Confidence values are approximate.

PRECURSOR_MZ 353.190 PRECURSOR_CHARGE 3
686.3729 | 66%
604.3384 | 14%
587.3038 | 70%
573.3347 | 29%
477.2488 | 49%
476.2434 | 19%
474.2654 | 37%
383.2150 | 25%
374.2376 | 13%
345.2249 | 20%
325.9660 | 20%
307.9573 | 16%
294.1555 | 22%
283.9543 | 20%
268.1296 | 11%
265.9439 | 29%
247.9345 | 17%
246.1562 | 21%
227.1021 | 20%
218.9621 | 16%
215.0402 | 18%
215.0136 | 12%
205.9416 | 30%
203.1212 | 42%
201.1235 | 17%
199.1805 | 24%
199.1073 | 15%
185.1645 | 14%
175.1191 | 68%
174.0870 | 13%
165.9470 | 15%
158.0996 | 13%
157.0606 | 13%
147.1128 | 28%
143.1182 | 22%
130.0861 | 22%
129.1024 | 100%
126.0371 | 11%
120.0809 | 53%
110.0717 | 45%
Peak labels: 175.1191 is y1 +R | 246.1562 is y2 +A | 383.2150 is y3 +H | 587.3038 is y5 +GF | 294.1555 is y5++ | 686.3729 is y6 +V | 174.0870 is a2 | 110.0717 is immonium H | 120.0809 is immonium F
Assignment: NSGIVGFHAR (secure)
Mods: none; Calculated monoisotopic mass: 1056.5465 Da; Protein's organism: Brachypodium distachyon; Observed mass: 1056.548 Da

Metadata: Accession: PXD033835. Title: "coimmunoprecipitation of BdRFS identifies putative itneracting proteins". The sample material stems from Brachypodium distachyon. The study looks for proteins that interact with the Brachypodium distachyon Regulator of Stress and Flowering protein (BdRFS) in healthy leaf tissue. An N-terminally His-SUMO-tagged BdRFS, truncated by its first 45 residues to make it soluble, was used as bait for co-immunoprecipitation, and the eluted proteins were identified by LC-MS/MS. Sample conditions: material: leaf; health: healthy; extract: co-immunoprecipitation eluate, in-gel trypsin digest. Proteolysis: trypsin. Run on Q Exactive HF. Multiply charged fragments may be listed at their singly charged m/z, since the data were charge-deconvoluted.